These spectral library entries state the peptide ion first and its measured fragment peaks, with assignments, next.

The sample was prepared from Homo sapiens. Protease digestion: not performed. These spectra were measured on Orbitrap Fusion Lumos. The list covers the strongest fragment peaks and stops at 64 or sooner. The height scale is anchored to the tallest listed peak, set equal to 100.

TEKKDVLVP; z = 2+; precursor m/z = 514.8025
116.071 59 y1
120.081 3
129.103 17
171.113 2
173.093 2
178.154 8
185.093 1
185.165 3 internal-VL-28
201.087 2
203.103 7 a2
213.124 4
213.161 2 internal-VL
215.140 9 y2
218.151 2
226.156 2
231.098 10 b2
257.198 1 internal-KK
408.742 1
420.764 2
448.769 1
457.774 9
471.294 2 internal-KKDV
487.289 2 b4
522.714 2
526.717 2
555.352 6
573.003 2
580.793 2
584.378 6
602.316 3 b5
608.606 3
610.362 3
624.375 2
653.015 2
654.385 2
655.687 2
666.897 2
673.390 2 a6
683.448 32
695.403 2
697.553 1
701.386 11 b6
704.304 2
713.422 1
754.446 2
769.444 1
772.459 4
786.477 13 a7
789.394 3
794.481 2
796.460 2 b7-18
800.454 11
812.491 3
814.470 49 b7
817.390 3
829.345 2
841.489 1
841.519 4
868.516 5
885.543 61 a8
895.528 5 b8-18
911.557 2
913.538 100 b8
1131.666 2
Match probability: 0.99